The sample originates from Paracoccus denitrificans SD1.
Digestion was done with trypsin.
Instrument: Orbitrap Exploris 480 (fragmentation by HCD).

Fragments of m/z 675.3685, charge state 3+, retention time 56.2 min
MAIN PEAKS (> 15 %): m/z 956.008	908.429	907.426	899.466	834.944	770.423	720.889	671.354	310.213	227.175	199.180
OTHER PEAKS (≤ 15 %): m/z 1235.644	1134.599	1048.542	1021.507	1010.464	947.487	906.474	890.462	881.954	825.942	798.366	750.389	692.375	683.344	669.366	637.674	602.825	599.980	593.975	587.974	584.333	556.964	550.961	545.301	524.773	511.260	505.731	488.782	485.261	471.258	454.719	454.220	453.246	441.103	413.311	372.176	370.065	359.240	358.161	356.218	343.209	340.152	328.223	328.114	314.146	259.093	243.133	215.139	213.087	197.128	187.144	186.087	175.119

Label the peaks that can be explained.
175.12: y1 +R | 359.24: y3 +LA | 545.30: y5 +GE | 692.38: y6 +F | 1048.54: y10 | 524.77: y10++ | 602.83: y11++ +R | 671.35: y12++ +H | 720.89: y13++ +V | 770.42: y14++ +V | 834.94: y15++ +E | 556.96: y15+++ | 899.47: y16++ +E | 599.98: y16+++ | 956.01: y17++ +L | 637.67: y17+++ | 227.18: b2 +IL | 356.22: b3 +E | 485.26: b4 +E | 584.33: b5 +V | 488.78: b8++ +VHR | 471.26: y4-NH3 | 825.94: y15-H2O++ | 890.46: y16-H2O++ | 947.49: y17-NH3++ | 199.18: a2 | 328.22: a3 | 669.37: parent-H2O+++ | 215.14: internal LE-CO | 243.13: internal LE | 259.09: internal EE | 340.15: internal EEV-H2O | 358.16: internal EEV | 372.18: internal LEE

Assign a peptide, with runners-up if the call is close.
  ILEEVVHRPGTTFGELAR, 0.99